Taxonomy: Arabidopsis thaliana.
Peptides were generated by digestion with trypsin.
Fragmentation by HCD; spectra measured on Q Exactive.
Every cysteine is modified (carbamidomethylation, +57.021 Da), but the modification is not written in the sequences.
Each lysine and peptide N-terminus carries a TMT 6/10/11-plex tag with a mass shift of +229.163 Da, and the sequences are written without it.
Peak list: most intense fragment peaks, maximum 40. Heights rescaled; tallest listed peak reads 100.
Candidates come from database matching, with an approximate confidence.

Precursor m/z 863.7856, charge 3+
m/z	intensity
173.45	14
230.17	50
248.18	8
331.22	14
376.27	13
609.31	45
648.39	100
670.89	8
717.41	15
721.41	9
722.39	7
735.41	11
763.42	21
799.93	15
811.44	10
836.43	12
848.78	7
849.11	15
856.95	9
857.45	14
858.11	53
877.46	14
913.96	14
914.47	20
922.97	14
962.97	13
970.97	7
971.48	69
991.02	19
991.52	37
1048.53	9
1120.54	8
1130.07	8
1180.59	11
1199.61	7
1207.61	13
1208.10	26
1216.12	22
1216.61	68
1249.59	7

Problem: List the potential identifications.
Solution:
#1 TYDLNFKEENNN[+0.9840]GSQK | secure, 99%

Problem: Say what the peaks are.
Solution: tag ion at 230.17, b(1) at 331.22, y(1) at 376.27, b(3) at 609.31, y(4) at 648.39, b(7)(2+) at 670.89, b(4) at 722.39, b(8)(2+) at 735.41, y(5) at 763.42, b(9)(2+) at 799.93, b(5) at 836.43, b(10)(2+) at 856.95, b(10)(2+) isotope at 857.45, prec-17(3+) at 858.11, y(6) at 877.46, b(11)(2+) at 913.96, b(11)(2+) isotope at 914.47, b(12)-17(2+) at 962.97, b(12)(2+) at 971.48, y(13)(2+) at 991.02, y(7) at 991.52, y(14)(2+) at 1048.53, y(8) at 1120.54, y(15)(2+) at 1130.07, y(9) at 1249.59

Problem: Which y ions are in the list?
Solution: y1, y4, y5, y6, y7, y8, y9, y13, y14 and y15.